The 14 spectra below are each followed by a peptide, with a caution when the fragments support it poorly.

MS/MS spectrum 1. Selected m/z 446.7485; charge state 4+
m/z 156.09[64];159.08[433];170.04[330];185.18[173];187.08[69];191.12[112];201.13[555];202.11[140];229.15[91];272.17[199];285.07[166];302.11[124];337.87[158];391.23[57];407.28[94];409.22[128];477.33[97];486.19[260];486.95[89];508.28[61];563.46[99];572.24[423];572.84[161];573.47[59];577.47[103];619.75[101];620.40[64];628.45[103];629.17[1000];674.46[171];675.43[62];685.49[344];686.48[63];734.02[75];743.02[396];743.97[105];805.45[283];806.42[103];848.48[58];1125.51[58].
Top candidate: IWDILGDR[Label:13C(6)15N(4)]PSLVHSR[Label:13C(6)15N(4)] 99%
Precursor error: +0.3 ppm; Matched intensity: 59%; From protein: Periodic tryptophan protein 1 homolog (PWP1, Q13610); Order not fixed by the main ion series: I1-W2, G6-D7, P9-L11
Peak assignments: y1 (185.18), y2 (272.17), y3 (409.22), y4 (508.28), y7 (805.45), y8++ (486.19), y10++ (572.24), y11++ (629.17), y12++ (685.49), y13++ (743.02), b7++ (407.28), y3-H2O (391.23), y8-H2O++ (477.33), y10-H2O (1125.51), y10-H2O++ (563.46), y13-H2O++ (734.02), imm(W) (159.08), y7 isotope (806.42)

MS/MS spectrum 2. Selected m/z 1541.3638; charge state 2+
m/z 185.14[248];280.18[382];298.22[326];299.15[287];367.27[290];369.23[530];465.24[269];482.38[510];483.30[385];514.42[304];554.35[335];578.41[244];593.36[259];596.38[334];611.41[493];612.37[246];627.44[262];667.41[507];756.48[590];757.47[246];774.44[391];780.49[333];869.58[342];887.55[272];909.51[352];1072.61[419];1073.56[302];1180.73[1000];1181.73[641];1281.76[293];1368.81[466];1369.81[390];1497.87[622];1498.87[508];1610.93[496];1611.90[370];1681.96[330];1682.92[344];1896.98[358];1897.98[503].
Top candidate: IGQPSIALEYINTAIESTPTLIELFLVK[Label:13C(6)15N(2)] 99%
Precursor error: -0.3 ppm; Matched intensity: 72%; From protein: N-alpha-acetyltransferase 15, NatA auxiliary subunit (NAA15, Q9BXJ9); Order not fixed by the main ion series: I1-Q3, P4-I6, N12-T13, P19-L21, L26-K28
Peak assignments: y3 (367.27), y4 (514.42), y5 (627.44), y6 (756.48), y7 (869.58), y10 (1180.73), y11 (1281.76), y12 (1368.81), y13 (1497.87), y14 (1610.93), y15 (1681.96), y17 (1896.98), b3 (299.15), b6 (596.38), b7 (667.41), b8 (780.49), b9 (909.51), b10 (1072.61), b5-H2O (465.24), b6-H2O (578.41), y6 isotope (757.47), b10 isotope (1073.56), y10 isotope (1181.73), y12 isotope (1369.81), y13 isotope (1498.87), y14 isotope (1611.90), y15 isotope (1682.92), y17 isotope (1897.98)

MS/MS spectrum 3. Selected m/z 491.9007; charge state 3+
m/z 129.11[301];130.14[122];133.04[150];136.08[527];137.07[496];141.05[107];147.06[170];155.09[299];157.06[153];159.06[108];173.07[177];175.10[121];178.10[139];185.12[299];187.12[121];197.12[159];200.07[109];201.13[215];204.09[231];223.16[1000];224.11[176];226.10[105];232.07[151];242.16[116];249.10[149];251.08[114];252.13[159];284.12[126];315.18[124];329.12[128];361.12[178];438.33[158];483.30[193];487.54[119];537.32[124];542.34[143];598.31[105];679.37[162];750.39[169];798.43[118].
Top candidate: SYC[Carbamidomethyl]AEIAHNVSSK[Label:13C(6)15N(2)] 99%
Precursor error: -0.4 ppm; Matched intensity: 34%; From protein: Large ribosomal subunit protein eL32 (RPL32, P62910); Order not fixed by the main ion series: S1-Y2, C3-I6, N9-V10
Peak assignments: y1 (155.09), y2 (242.16), y3 (329.12), y5 (542.34), y6 (679.37), y7 (750.39), b2 (251.08), a2 (223.16), imm(Y) (136.08)

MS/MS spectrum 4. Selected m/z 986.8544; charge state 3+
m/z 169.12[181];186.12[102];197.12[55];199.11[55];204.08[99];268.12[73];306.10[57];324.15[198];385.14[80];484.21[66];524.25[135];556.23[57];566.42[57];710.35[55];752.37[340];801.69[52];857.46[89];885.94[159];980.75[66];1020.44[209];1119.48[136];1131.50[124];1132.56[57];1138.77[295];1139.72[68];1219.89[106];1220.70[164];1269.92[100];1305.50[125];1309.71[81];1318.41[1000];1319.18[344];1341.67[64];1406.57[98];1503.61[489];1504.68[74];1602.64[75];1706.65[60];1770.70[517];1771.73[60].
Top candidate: no peptide assigned

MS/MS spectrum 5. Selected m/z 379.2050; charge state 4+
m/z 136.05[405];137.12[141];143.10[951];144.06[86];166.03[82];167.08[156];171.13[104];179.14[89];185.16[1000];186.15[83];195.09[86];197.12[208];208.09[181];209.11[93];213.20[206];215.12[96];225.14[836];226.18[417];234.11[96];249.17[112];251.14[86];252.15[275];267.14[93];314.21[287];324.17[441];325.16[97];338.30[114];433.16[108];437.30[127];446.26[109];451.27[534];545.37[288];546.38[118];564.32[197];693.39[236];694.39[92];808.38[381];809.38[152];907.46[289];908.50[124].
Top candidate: GISHVIVDEIHER[Label:13C(6)15N(4)] 99%
Precursor error: -1.0 ppm; Matched intensity: 47%; From protein: ATP-dependent RNA helicase A (DHX9, Q08211); Order not fixed by the main ion series: G1-I2, S3-I6
Peak assignments: y1 (185.16), y2 (314.21), y3 (451.27), y4 (564.32), y5 (693.39), y6 (808.38), y7 (907.46), b2 (171.13), y1-H2O (167.08), a2 (143.10), y5 isotope (694.39), y6 isotope (809.38), y7 isotope (908.50)

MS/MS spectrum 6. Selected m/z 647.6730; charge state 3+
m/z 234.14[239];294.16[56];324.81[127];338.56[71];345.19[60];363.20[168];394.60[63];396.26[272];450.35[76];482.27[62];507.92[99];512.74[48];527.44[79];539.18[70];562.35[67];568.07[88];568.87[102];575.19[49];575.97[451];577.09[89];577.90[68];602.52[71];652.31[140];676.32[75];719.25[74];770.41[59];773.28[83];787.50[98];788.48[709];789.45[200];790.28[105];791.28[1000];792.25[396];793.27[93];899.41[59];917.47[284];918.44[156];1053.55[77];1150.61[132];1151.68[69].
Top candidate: R[Label:13C(6)15N(4)]GEEGHDPK[Label:13C(6)15N(2)]EPEQLR[Label:13C(6)15N(4)]K[Label:13C(6)15N(2)] 99%
Precursor error: +1.1 ppm; Matched intensity: 71%; From protein: Heterogeneous nuclear ribonucleoprotein A3 (HNRNPA3, P51991); Order not fixed by the main ion series: R1-E4, P11-E12, Q13-K16
Peak assignments: y4 (562.35), y6 (788.48), y6++ (394.60), y7 (917.47), y8 (1053.55), y8++ (527.44), y9 (1150.61), y9++ (575.97), b4 (482.27), b5 (539.18), b6 (676.32), b6++ (338.56), b7 (791.28), b7++ (396.26), b9++ (512.74), y6-H2O (770.41), y7-H2O (899.41), b7-H2O (773.28), y6 isotope (789.45), b7 isotope (792.25), y7 isotope (918.44), y9 isotope (1151.68)

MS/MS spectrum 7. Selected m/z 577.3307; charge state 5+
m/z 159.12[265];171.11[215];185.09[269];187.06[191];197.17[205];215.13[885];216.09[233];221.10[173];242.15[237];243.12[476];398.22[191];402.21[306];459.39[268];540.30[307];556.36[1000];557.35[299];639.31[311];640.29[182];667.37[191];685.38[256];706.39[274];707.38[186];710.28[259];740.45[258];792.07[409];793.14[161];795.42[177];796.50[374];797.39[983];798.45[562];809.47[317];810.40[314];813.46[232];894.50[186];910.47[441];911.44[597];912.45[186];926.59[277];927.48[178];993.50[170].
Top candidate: no confident match

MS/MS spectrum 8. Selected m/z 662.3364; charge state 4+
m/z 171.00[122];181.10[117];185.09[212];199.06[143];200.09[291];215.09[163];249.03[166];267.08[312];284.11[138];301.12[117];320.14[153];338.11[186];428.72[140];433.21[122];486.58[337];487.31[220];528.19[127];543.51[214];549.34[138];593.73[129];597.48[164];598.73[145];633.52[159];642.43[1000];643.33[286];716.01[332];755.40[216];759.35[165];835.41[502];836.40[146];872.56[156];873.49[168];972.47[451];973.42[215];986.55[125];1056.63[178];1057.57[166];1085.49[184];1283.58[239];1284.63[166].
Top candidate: NLYHNLC[Carbamidomethyl]TSLFPTIHGNDEVK[Label:13C(6)15N(2)]R[Label:13C(6)15N(4)] 99%
Precursor error: +1.0 ppm; Matched intensity: 57%; From protein: DNA replication licensing factor MCM6 (MCM6, Q14566); Order not fixed by the main ion series: N1-H4, N5-L6, C7-L10, T13-I14, G16-D18, E19-K21
Peak assignments: y1 (185.09), y4 (549.34), y7 (835.41), y8 (972.47), y8++ (486.58), y10++ (593.73), y11 (1283.58), y11++ (642.43), y11+++ (428.72), y12++ (716.01), b4 (528.19), b6 (755.40), y11-H2O++ (633.52), a2 (200.09), y9 or b9-H2O (1085.49), y7 isotope (836.40), y8 isotope (973.42), y11 isotope (1284.63)

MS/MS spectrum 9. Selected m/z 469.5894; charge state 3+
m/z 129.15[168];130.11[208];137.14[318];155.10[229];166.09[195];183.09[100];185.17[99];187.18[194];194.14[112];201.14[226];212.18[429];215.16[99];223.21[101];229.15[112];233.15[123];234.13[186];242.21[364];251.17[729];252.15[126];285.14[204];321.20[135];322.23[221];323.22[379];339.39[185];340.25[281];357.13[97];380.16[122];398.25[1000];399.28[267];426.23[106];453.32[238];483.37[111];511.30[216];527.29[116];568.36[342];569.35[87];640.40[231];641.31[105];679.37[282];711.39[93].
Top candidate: IHFIEAQDLQGK[Label:13C(6)15N(2)] 99%
Precursor error: +1.3 ppm; Matched intensity: 66%; From protein: Extended synaptotagmin-2 (ESYT2, A0FGR8); Order not fixed by the main ion series: I1-H2
Peak assignments: y1 (155.10), y2 (212.18), y3 (340.25), y4 (453.32), y5 (568.36), b2 (251.17), b3 (398.25), b4 (511.30), b5 (640.40), b6 (711.39), y1-H2O (137.14), y2-H2O (194.14), y3-H2O (322.23), y3-NH3 (323.22), y6-NH3 (679.37), b2-H2O (233.15), a2 (223.21), a4 (483.37), b3 isotope (399.28), y5 isotope (569.35), b5 isotope (641.31)

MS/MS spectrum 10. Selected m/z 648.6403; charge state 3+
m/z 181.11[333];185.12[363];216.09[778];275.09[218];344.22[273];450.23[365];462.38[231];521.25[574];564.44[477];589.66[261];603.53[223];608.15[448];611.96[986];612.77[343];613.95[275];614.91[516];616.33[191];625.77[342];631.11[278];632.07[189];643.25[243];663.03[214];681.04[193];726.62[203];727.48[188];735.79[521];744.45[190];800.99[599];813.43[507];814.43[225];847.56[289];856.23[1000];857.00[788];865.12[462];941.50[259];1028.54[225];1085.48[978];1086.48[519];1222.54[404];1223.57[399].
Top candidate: SQQLQHHGSQYEAQHR[Label:13C(6)15N(4)] 99%
Precursor error: -1.6 ppm; Matched intensity: 48%; From protein: Suppressor of tumorigenicity 7 protein (ST7, Q9NRC1); Order not fixed by the main ion series: S1-Q2, Q5-H6, Y11-E12, Q14-H15
Peak assignments: y1 (185.12), y3 (450.23), y4 (521.25), y6 (813.43), y7 (941.50), y8 (1028.54), y9 (1085.48), y10 (1222.54), y10++ (611.96), y12++ (744.45), y13++ (800.99), y14++ (865.12), b2 (216.09), b3 (344.22), y6 isotope (814.43), y9 isotope (1086.48)

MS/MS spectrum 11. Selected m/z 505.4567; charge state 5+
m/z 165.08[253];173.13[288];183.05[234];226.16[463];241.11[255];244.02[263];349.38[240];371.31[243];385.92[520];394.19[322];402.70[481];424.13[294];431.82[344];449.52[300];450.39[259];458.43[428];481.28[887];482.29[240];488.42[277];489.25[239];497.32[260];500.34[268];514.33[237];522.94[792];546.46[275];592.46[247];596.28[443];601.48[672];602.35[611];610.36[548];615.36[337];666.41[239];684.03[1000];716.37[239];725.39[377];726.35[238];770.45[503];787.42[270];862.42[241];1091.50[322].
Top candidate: K[Label:13C(6)15N(2)]K[Label:13C(6)15N(2)]DQVTAQEIFQDNHEDGPTAK[Label:13C(6)15N(2)] 99%
Precursor error: +0.3 ppm; Matched intensity: 59%; From protein: X-ray repair cross-complementing protein 5 (XRCC5, P13010); Order not fixed by the main ion series: K1-V5, D13-N14, P19-T20, A21-K22
Peak assignments: y2 (226.16), y4 (424.13), y5 (481.28), y5++ (241.11), y6 (596.28), y7 (725.39), y8 (862.42), y8++ (431.82), y10 (1091.50), y10++ (546.46), y11++ (610.36), y12++ (684.03), b5 (615.36), b6 (716.37), b7 (787.42), b7++ (394.19), b8++ (458.43), b9++ (522.94), b3-NH3 (371.31), b7-NH3 (770.45), y5 isotope (482.29)

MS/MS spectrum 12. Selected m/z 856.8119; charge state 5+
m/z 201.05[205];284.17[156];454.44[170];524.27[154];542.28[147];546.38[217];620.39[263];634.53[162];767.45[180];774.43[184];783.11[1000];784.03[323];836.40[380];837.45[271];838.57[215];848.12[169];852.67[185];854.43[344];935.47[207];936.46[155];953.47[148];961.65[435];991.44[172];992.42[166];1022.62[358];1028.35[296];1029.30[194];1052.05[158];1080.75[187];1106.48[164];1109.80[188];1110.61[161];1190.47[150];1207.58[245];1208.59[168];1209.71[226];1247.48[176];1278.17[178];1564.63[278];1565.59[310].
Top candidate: no confident match

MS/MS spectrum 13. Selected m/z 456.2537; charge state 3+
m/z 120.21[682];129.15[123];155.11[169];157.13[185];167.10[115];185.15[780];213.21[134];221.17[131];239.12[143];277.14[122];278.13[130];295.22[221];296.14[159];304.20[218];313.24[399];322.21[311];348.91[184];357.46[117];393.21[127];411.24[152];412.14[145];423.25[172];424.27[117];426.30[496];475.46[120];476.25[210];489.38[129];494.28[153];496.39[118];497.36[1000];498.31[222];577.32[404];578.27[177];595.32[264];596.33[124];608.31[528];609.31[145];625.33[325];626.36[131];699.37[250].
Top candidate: ALHTATFQALQR[Label:13C(6)15N(4)] 99%
Precursor error: +0.0 ppm; Matched intensity: 74%; From protein: Protein unc-13 homolog D (UNC13D, Q70J99); Order not fixed by the main ion series: A1-H3, Q11-R12
Peak assignments: y2 (313.24), y3 (426.30), y4 (497.36), y5 (625.33), b3 (322.21), b4 (423.25), b5 (494.28), b6 (595.32), y2-H2O (295.22), y5-NH3 (608.31), b3-H2O (304.20), b5-H2O (476.25), b6-H2O (577.32), a2 or y2++ (157.13), b2-H2O or y1-H2O (167.10), y1 or b2 (185.15), imm(F) (120.21), y4 isotope (498.31), b6-H2O isotope (578.27), b6 isotope (596.33), y5-NH3 isotope (609.31), y5 isotope (626.36)

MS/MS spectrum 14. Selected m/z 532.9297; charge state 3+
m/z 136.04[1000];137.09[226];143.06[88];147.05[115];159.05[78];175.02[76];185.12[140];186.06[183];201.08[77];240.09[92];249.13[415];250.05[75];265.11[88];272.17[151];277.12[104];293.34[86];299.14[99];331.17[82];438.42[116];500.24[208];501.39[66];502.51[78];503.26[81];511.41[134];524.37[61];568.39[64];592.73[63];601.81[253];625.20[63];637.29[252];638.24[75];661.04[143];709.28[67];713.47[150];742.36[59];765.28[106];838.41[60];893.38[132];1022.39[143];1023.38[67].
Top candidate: YLANIEQQHGNSGR[Label:13C(6)15N(4)] 99%
Precursor error: -0.4 ppm; Matched intensity: 57%; From protein: Nuclear pore complex protein Nup50 (NUP50, Q9UKX7); Order not fixed by the main ion series: Y1-L2, G10-G13
Peak assignments: y1 (185.12), y5 (500.24), y6 (637.29), y7 (765.28), y8 (893.38), y9 (1022.39), y10++ (568.39), y11++ (625.20), y12++ (661.04), b2 (277.12), y8-H2O++ (438.42), b3-NH3 (331.17), a2 (249.13), imm(Y) (136.04), y5 isotope (501.39), y6 isotope (638.24), y9 isotope (1023.38)

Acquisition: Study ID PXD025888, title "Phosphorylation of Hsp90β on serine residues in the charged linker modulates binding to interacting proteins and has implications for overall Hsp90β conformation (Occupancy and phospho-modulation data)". The sample analysed here came from Homo sapiens. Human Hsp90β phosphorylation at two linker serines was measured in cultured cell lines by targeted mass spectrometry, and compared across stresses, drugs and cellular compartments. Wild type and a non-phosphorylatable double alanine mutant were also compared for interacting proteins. Source instrument: Orbitrap Fusion. Low-resolution MS/MS; allow 0.5 m/z on fragment masses.